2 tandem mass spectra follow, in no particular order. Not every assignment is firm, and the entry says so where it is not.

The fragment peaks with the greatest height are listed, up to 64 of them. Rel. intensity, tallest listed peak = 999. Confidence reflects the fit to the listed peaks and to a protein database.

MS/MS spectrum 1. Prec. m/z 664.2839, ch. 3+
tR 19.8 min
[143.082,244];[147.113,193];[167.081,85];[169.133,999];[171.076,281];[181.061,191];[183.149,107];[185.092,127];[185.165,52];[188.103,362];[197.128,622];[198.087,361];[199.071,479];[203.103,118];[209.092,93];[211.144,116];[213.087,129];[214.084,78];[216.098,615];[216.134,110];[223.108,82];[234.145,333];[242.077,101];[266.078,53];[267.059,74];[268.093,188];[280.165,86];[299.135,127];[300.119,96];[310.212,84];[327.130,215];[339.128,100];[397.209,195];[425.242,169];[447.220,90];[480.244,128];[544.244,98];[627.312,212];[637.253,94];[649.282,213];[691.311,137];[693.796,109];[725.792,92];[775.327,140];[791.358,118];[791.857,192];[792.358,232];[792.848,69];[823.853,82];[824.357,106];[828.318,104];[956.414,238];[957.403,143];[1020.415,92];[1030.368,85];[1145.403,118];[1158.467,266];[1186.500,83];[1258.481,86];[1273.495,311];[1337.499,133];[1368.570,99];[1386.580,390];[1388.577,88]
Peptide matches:
#1 NTEPVLDSDGSYFM[+15.9949]YSK, carrying a sodium ion in place of a proton (+21.982 Da) at an undetermined site - 0.90
Ion assignments:
[143.082,244] <?>;[147.113,193] <y1>;[167.081,85] <?>;[169.133,999] <?>;[171.076,281] <?>;[181.061,191] <?>;[183.149,107] <?>;[185.092,127] <?>;[185.165,52] <?>;[188.103,362] <a2>;[197.128,622] <?>;[198.087,361] <b2-H2O>;[199.071,479] <b2-NH3>;[203.103,118] <?>;[209.092,93] <?>;[211.144,116] <?>;[213.087,129] <?>;[214.084,78] <?>;[216.098,615] <b2>;[216.134,110] <y2-H2O>;[223.108,82] <?>;[234.145,333] <y2>;[242.077,101] <?>;[266.078,53] <?>;[267.059,74] <?>;[268.093,188] <?>;[280.165,86] <?>;[299.135,127] <?>;[300.119,96] <?>;[310.212,84] <int(PVL)>;[327.130,215] <b3-H2O>;[339.128,100] <?>;[397.209,195] <y3>;[425.242,169] <int(PVLD)>;[447.220,90] <?>;[480.244,128] <y4-CH4SO>;[544.244,98] <y4>;[627.312,212] <y5-CH4SO>;[637.253,94] <?>;[649.282,213] <int(PVLDSD[+21.9819])>;[691.311,137] <y5>;[693.796,109] <y12-CH4SO 2+>;[725.792,92] <y12 2+>;[775.327,140] <y13 2+>;[791.358,118] <?>;[791.857,192] <y14-CH4SO 2+>;[792.358,232] <y14-CH4SO 2+ M+1>;[792.848,69] <?>;[823.853,82] <y14 2+>;[824.357,106] <y14 2+ M+1>;[828.318,104] <?>;[956.414,238] <?>;[957.403,143] <?>;[1020.415,92] <?>;[1030.368,85] <?>;[1145.403,118] <?>;[1158.467,266] <y10-CH4SO>;[1186.500,83] <?>;[1258.481,86] <?>;[1273.495,311] <y11-CH4SO>;[1337.499,133] <y11>;[1368.570,99] <?>;[1386.580,390] <y12-CH4SO>;[1388.577,88] <?>

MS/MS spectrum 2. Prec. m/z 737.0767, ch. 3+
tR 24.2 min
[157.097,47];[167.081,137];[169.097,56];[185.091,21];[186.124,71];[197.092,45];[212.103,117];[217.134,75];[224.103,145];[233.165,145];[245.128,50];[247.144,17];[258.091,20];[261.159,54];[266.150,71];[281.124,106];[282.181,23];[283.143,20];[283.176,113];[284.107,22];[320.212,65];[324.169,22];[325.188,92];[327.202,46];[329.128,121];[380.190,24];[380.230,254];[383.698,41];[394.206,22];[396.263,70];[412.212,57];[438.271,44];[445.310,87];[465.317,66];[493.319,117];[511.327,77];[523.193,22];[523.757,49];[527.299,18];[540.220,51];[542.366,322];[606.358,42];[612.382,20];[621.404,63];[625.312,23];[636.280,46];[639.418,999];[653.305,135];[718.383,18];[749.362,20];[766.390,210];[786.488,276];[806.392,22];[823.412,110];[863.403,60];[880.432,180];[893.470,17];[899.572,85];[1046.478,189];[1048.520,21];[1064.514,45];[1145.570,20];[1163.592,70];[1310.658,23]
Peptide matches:
#1 C[+57.0215]PAPNLLGGPSVFIFPPK[+57.0215]IK - 0.55
#2 C[+57.0215]PAPNLLGGPSVFIFPPKIK[+57.0215] - 0.20
These differ only in where the modification sits.
Ion assignments (top candidate):
[157.097,47] <int(PS-CO)>;[167.081,137] <int(PS-H2O)>;[169.097,56] <int(PA)>;[185.091,21] <int(PS)>;[186.124,71] <?>;[197.092,45] <?>;[212.103,117] <int(PN)>;[217.134,75] <int(FP-CO)>;[224.103,145] <?>;[233.165,145] <int(FI-CO)>;[245.128,50] <int(FP)>;[247.144,17] <int(VF)>;[258.091,20] <b2>;[261.159,54] <int(FI)>;[266.150,71] <int(PAP)>;[281.124,106] <?>;[282.181,23] <?>;[283.143,20] <?>;[283.176,113] <int(PK[+57.0215])>;[284.107,22] <?>;[320.212,65] <y5 2+>;[324.169,22] <?>;[325.188,92] <int(PNL)>;[327.202,46] <?>;[329.128,121] <b3>;[380.190,24] <int(PAPN)>;[380.230,254] <int(PPK[+57.0215])>;[383.698,41] <?>;[394.206,22] <?>;[396.263,70] <int(PK[+57.0215]I)>;[412.212,57] <?>;[438.271,44] <int(PNLL)>;[445.310,87] <y3>;[465.317,66] <?>;[493.319,117] <?>;[511.327,77] <?>;[523.193,22] <b5-NH3>;[523.757,49] <?>;[527.299,18] <int(FPPK[+57.0215])>;[540.220,51] <b5>;[542.366,322] <y4>;[606.358,42] <int(PAPNLL)>;[612.382,20] <?>;[621.404,63] <?>;[625.312,23] <a6>;[636.280,46] <b6-NH3>;[639.418,999] <y5>;[653.305,135] <b6>;[718.383,18] <?>;[749.362,20] <b7-NH3>;[766.390,210] <b7>;[786.488,276] <y6>;[806.392,22] <b8-NH3>;[823.412,110] <b8>;[863.403,60] <b9-NH3>;[880.432,180] <b9>;[893.470,17] <?>;[899.572,85] <y7>;[1046.478,189] <?>;[1048.520,21] <?>;[1064.514,45] <b11>;[1145.570,20] <b12-H2O>;[1163.592,70] <b12>;[1310.658,23] <b13>

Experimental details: The sample analysed here came from Homo sapiens. The study aims to identify the nuclear interactome of neddylated PTEN (PTEN-Nedd8) in breast cancer cells to understand its role in tumorigenesis. Nuclear extracts of MCF-7 stable transfectants were immunoprecipitated with anti-PTEN or control antibody and analysed by mass spectrometry. The digest was prepared with trypsin. Which instrument and fragmentation? Q Exactive and HCD.